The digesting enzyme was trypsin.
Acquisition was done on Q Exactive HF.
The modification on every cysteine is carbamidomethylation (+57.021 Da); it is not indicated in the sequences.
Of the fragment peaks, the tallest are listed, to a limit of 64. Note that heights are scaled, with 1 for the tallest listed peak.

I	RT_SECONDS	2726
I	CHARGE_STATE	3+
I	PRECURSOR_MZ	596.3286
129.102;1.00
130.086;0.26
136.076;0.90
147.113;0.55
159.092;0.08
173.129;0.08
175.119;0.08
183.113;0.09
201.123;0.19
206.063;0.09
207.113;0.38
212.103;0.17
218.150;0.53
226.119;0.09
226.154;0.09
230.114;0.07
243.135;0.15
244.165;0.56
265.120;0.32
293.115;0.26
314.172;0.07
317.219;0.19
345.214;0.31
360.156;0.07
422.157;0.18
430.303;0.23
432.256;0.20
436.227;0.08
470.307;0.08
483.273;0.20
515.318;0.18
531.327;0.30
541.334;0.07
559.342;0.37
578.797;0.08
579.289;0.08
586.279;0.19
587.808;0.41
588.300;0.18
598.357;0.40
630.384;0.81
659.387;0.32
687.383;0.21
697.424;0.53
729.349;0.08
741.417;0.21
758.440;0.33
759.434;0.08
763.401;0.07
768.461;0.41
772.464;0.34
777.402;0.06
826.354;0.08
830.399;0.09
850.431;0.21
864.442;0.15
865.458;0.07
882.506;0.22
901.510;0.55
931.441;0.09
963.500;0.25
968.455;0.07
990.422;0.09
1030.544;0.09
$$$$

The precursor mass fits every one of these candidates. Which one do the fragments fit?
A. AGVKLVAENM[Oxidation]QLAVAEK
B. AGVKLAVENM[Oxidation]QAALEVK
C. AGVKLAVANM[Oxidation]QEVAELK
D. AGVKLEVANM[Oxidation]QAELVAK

D
b and y ions matched: 5 for A, 6 for B, 3 for C and 11 for D.

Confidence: confident
Fragment ions: y1 +K (147.113); y2 +A (218.150); y3 +V (317.219); y4 +L (430.303); y5 +E (559.342); y6 +A (630.384); y7 +Q (758.440); b6 (598.357); b7 +V (697.424); b8 +A (768.461); b9 +N (882.506); y1-18 (129.102); y1-17 (130.086); y2-17 (201.123); y5-18 (541.334); y7-17 (741.417); b5-18^2 (226.154); int. AEL (314.172)